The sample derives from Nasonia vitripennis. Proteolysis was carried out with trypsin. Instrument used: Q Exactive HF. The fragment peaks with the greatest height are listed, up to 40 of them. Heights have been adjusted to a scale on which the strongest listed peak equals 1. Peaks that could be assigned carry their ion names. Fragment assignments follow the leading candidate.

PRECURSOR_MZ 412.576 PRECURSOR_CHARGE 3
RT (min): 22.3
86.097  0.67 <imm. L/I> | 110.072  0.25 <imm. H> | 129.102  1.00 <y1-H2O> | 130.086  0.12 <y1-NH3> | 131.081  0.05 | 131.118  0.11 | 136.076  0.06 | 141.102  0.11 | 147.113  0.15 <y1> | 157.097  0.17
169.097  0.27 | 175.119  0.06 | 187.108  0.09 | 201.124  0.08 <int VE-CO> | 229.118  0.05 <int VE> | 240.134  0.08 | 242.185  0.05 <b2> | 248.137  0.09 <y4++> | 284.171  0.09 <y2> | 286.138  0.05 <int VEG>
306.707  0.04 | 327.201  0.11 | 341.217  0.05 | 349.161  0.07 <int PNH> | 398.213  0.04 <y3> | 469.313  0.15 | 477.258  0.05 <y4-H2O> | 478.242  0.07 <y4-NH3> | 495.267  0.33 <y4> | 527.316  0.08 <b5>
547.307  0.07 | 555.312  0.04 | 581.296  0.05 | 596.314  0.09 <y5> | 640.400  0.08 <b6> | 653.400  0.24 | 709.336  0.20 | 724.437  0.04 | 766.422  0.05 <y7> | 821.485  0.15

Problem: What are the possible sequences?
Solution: LKVEGLTPNHK (prob. 0.99)

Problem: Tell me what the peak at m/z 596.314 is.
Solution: That's y5 at m/z 596.314, in other words the last 5 residues (TPNHK), charge 1+.

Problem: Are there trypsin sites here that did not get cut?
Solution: 1 missed: after K2.

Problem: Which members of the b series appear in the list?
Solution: b2, b5 and b6.